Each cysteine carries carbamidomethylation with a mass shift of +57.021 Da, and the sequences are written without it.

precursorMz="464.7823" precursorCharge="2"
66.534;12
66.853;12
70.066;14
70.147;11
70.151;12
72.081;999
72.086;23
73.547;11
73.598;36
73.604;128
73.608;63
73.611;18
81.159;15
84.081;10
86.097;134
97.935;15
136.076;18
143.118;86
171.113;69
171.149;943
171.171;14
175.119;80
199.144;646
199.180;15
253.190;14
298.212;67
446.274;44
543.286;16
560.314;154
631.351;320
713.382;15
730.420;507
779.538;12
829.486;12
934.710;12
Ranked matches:
* VVVANSALR, almost certain, 99%
Mods: none; Molecular formula: C40H73N13O12; Monoisotopic mass: 927.5502 Da; Explained intensity: 89%; Backbone bonds with an ion: 6 of 8; Species: Nematostella vectensis; Order not fixed by the main ion series: S6-L8
Peak labels:
66.534;12 n/a
66.853;12 n/a
70.066;14 n/a
70.147;11 n/a
70.151;12 n/a
72.081;999 Imm-V
72.086;23 n/a
73.547;11 n/a
73.598;36 n/a
73.604;128 n/a
73.608;63 n/a
73.611;18 n/a
81.159;15 n/a
84.081;10 n/a
86.097;134 Imm-L/I
97.935;15 n/a
136.076;18 n/a
143.118;86 internal VA-CO
171.113;69 internal VA
171.149;943 a2
171.171;14 n/a
175.119;80 y1
199.144;646 b2
199.180;15 n/a
253.190;14 n/a
298.212;67 b3
446.274;44 y4
543.286;16 y5-NH3
560.314;154 y5
631.351;320 y6
713.382;15 n/a
730.420;507 y7
779.538;12 n/a
829.486;12 y8
934.710;12 n/a

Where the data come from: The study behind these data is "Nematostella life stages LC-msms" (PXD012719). The material is from Nematostella vectensis. Proteolysis was carried out with trypsin. Instrument: Q Exactive; fragmentation: HCD.